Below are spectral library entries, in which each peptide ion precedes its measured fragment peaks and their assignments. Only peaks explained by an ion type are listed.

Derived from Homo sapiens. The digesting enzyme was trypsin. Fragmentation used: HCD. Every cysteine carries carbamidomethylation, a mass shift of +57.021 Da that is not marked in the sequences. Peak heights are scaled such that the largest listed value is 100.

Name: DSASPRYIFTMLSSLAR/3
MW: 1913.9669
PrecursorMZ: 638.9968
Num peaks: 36
175.071 8 a2
175.119 11 y1
185.056 9 b2-H2O
203.066 8 b2
205.101 4 int(TM-CO)
229.130 4 y2-NH3
233.095 4 int(TM)
246.156 5 y2
256.093 11 b3-H2O
274.102 4 b3
359.238 8 y3
361.135 5 b4
446.272 25 y4
515.294 4 y5-H2O
533.305 100 y5
560.777 6 b10-H2O++
569.782 4 b10++
614.289 4 b6
628.381 4 y6-H2O
646.388 72 y6
777.929 16 y13++
812.440 4 y14-H2O++
812.935 4 y14-NH3++
821.442 14 y14++
856.959 14 y15++
862.442 8 a8
878.477 27 y8
890.439 28 b8
1009.507 6 a9
1025.544 12 y9
1037.504 23 b9
1110.558 5 a10
1120.544 24 b10-H2O
1138.554 32 b10
1241.594 8 a11
1269.590 23 b11
Probability correct: 99%

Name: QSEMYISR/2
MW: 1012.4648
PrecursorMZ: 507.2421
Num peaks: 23
101.071 14 a1
102.055 26 imm(E)
104.053 16 imm(M)
112.087 7 imm(R-NH3)
136.075 26 imm(Y)
158.092 12 y1-NH3
175.119 38 y1
188.103 6 a2
198.087 27 b2-H2O
199.071 18 b2-NH3
216.098 9 b2
245.124 17 y2-NH3
262.150 57 y2
327.129 11 b3-H2O
328.113 35 b3-NH3
375.234 54 y3
459.153 11 b4-NH3
498.233 94 p-H2O++
538.298 100 y4
669.337 53 y5
780.366 9 y6-H2O
798.379 54 y6
885.407 28 y7
Probability correct: 99%

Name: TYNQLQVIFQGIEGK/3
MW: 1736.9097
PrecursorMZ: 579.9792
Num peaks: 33
120.081 46 imm(F)
129.103 20 y1-H2O
130.087 4 y1-NH3
136.076 17 imm(Y)
147.113 7 y1
186.124 4 y2-H2O
204.135 23 y2
215.139 5 int(IE-CO)
233.165 4 int(IF-CO)
237.123 24 a2
242.150 7 int(QL)
243.110 17 int(NQ)
243.133 3 int(IE)
261.161 5 int(IF)
265.118 5 b2
276.135 14 int(FQ)
315.167 12 y3-H2O
333.179 16 y3
503.283 50 y5
507.218 24 b4
602.292 5 b5-H2O
603.279 6 b5-NH3
613.336 7 y6-H2O
614.317 30 y6-NH3
620.305 23 b5
631.342 25 y6
730.354 7 b6-H2O
748.366 18 b6
778.409 100 y7
829.418 7 b7-H2O
830.411 18 b7-NH3
891.494 40 y8
990.564 18 y9
Probability correct: 99%

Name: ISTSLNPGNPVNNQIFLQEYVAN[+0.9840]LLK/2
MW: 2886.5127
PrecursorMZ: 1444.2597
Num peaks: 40
129.102 17 y1-H2O
147.113 27 y1
201.123 19 b2
228.134 20 int(LN)
258.108 26 int(QE)
260.196 23 y2
269.124 52 int(NPG)
284.159 17 b3-H2O
300.154 16 int(AN[+0.9840]L)
315.166 10 int(SLN)
371.192 43 b4-H2O
373.279 24 y3
383.166 19 int(NPGN)
389.204 18 b4
465.245 17 int(PGNPV)
488.306 36 y4
559.342 71 y5
579.288 18 int(PGNPVN)
598.318 18 b6-H2O
599.307 30 b6-NH3
616.328 37 b6
658.410 41 y6
770.399 17 b8
867.424 32 b9-NH3
884.441 44 b9
950.525 39 y8
1002.534 18 y17++
1062.545 18 b11-H2O
1078.570 37 y9
1079.569 50 y19-NH3++
1136.598 100 y20++
1191.661 47 y10
1194.625 23 b12
1338.730 84 y11
1435.746 17 p-NH3++
1451.807 39 y12
1693.907 27 y14
1807.954 42 y15
2004.098 84 y17
2272.178 26 y20
Probability correct: 99%

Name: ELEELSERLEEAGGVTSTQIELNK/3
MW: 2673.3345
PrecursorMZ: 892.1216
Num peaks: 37
102.055 31 a1
129.102 46 y1-H2O
130.086 10 y1-NH3
147.113 22 y1
215.139 77 a2
225.123 28 b2-H2O
241.082 16 int(EE-H2O)
243.134 48 b2
259.092 39 int(EE)
261.155 40 y2
354.165 30 b3-H2O
372.176 26 b3
374.239 34 y3
483.208 23 b4-H2O
485.271 20 y4-H2O
501.218 16 b4
503.282 40 y4
616.365 23 y5
679.327 18 b11++
743.357 10 b13++
744.425 16 y6
771.866 21 b14++
845.472 32 y7
932.503 53 y8
986.479 16 b8
1031.026 27 y19++
1033.551 100 y9
1087.569 13 y20++
1132.620 11 y10
1152.091 14 y21++
1189.641 18 y11
1216.611 18 y22++
1228.606 13 b10
1246.665 26 y12
1357.648 15 b11
1428.682 11 b12
1542.726 14 b14
Probability correct: 99%

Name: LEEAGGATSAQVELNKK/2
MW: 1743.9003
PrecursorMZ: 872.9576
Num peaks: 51
102.055 6 imm(E)
129.102 18 y1-H2O
130.086 5 y1-NH3
147.112 13 y1
201.087 6 int(EA)
215.139 52 a2
243.133 100 b2
243.144 6 int(NK)
258.108 4 int(EAG)
259.092 9 int(EE)
275.207 16 y2
312.118 6 int(EEA-H2O)
330.129 11 int(EEA)
372.176 55 b3
389.250 26 y3
415.218 5 a4
443.213 16 b4
472.240 5 a5
500.235 5 b5
502.334 28 y4
529.263 4 a6
557.256 5 b6
600.298 6 a7
610.281 5 b7-H2O
623.342 5 y12++
628.291 13 b7
631.376 29 y5
651.853 20 y13++
687.371 23 y14++
711.330 4 b8-H2O
729.338 7 b8
730.444 15 y6
742.888 15 y15-H2O++
751.892 31 y15++
807.407 4 y16-H2O++
816.417 14 y16++
858.504 13 y7
863.951 13 p-H2O++
869.399 4 b10-H2O
929.540 19 y8
999.548 4 y9-NH3
1016.572 36 y9
1100.592 4 y10-NH3
1114.530 4 b12
1117.619 53 y10
1188.656 18 y11
1245.678 22 y12
1285.674 5 y13-NH3
1302.699 48 y13
1373.734 18 y14
1502.780 10 y15
Probability correct: 99%